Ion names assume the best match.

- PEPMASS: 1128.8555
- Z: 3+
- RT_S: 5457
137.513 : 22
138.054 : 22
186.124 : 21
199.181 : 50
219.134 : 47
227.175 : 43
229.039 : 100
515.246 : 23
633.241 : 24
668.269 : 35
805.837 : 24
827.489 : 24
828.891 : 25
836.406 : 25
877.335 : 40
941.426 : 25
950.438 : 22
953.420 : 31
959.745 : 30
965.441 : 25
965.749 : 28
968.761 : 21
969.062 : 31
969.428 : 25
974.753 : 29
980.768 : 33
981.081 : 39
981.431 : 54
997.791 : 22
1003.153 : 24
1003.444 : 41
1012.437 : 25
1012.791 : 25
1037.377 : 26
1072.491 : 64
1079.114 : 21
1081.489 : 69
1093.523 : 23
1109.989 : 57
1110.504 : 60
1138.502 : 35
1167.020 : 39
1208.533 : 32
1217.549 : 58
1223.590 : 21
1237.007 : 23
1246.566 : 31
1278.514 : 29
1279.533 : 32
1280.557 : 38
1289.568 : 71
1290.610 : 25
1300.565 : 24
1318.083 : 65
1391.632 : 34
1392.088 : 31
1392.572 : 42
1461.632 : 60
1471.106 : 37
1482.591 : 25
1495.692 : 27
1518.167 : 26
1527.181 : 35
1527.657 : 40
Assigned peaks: 219.134 -> y2, 1223.590 -> y14, 186.124 -> b1, 515.246 -> b4, 877.335 -> b7, 1037.377 -> b8, 1278.514 -> b10, 668.269 -> b11(2+), 1482.591 -> b12, 805.837 -> b13(2+), 981.431 -> b16(2+), 1081.489 -> b18(2+), 1109.989 -> b19(2+), 1138.502 -> b20(2+), 1167.020 -> b21(2+), 1217.549 -> b22(2+), 1289.568 -> b24(2+), 1318.083 -> b25(2+), 1527.181 -> b29(2+), 1072.491 -> b18-H2O(2+), 1208.533 -> b22-H2O(2+), 1280.557 -> b24-H2O(2+), 1461.632 -> b28-H2O(2+), 1518.167 -> b29-H2O(2+), 199.181 -> internal-LL-CO, 227.175 -> internal-LL
Ranked matches:
1) [Carbamidomethyl]-KEAESC[Carbamidomethyl]DC[Carbamidomethyl]LQGFQLTHSLGGGTGSGM[Oxidation]GTLLIS, probability 0.55
2) [Carbamidomethyl]-KEAESC[Carbamidomethyl]DC[Carbamidomethyl]LQGFQLTHSLGGGTGSGM[Oxidation]GTLLLS, probability 0.25
3) K[Carbamidomethyl]EAESC[Carbamidomethyl]DC[Carbamidomethyl]LQGFQLTHSLGGGTGSGM[Oxidation]GTLLIS, probability 0.10

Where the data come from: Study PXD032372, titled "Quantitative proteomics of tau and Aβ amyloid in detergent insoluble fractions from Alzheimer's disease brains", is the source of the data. The sample material stems from Homo sapiens. Experimental condition: material: frontal cortex; clinical group: Alzheimer's disease. enzyme=Lys-N. Run on Orbitrap Eclipse, fragmented with HCD.